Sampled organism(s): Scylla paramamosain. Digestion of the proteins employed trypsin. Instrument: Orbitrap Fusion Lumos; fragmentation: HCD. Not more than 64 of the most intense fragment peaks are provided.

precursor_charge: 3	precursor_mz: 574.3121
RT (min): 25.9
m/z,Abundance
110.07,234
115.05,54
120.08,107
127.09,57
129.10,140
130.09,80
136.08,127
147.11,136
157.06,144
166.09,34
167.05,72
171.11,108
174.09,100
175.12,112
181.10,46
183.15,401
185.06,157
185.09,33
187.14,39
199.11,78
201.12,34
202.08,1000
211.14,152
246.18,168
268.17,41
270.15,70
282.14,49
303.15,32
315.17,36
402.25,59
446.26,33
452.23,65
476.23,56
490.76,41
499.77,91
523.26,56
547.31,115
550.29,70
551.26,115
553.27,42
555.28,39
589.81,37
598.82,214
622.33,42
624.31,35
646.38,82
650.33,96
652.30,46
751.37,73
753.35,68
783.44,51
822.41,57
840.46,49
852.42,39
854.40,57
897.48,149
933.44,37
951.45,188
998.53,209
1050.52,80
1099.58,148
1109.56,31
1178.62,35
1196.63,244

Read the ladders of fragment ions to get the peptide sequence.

Charge 3+ and m/z 574.3121 put the neutral mass of the precursor at 1719.914 Da.

y-ion ladder, read starting at the C-terminus, from H2O plus a proton (19.018):
y1 147.11: +128.09 = K
y2 246.18: +99.07 = V
y4 446.26: +200.08 = a gap that may be A + E, or C + P (this step gives no order)
y5 547.31: +101.05 = T
y6 646.38: +99.07 = V
y7 783.44: +137.06 = H
y8 840.46: +57.02 = G
y9 897.48: +57.02 = G
y10 998.53: +101.05 = T
y11 1099.58: +101.05 = T
y12 1196.63: +97.05 = P
Delta mass, final y ion to intact peptide (MH+): 524.29 = an unassigned stretch

The b series goes from the N-terminus, and its starting value is a proton (1.007):
b2 202.08: +201.07 = a gap that may be N + S (this step gives no order)
b3 315.17: +113.09 = L/I

From b 315.17, y 1196.63 and the neutral mass: 210.13 = a gap that may be L/I + P (this step gives no order)

These singly charged ions give only part of the sequence: (201.07 Da)L(210.13 Da)PTTGGHVT(200.08 Da)VK. I and L are not distinguished.

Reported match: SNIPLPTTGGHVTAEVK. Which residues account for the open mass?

201.07 Da is SN, whose residues add up to 201.075.
210.13 Da is PL, whose residues add up to 210.137.
200.08 Da is AE, whose residues add up to 200.080.
Total: 1719.916 Da calculated, 1719.914 Da from the precursor.

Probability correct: 0.99
Identified fragments:
147.11  y1
246.18  y2
446.26  y4
547.31  y5
646.38  y6
783.44  y7
840.46  y8
897.48  y9
998.53  y10
499.77  y10^2+
1099.58  y11
550.29  y11^2+
1196.63  y12
598.82  y12^2+
202.08  b2
315.17  b3
129.10  y1-H2O
130.09  y1-NH3
490.76  y10-H2O^2+
1178.62  y12-H2O
589.81  y12-H2O^2+
185.06  b2-NH3
174.09  a2
115.05  int. GG
171.11  int. PT-CO
181.10  int. PT-H2O
183.15  int. IP-CO
199.11  int. PT
201.12  int. VT
211.14  int. IP
551.26  int. PTTGGH
110.07  imm. H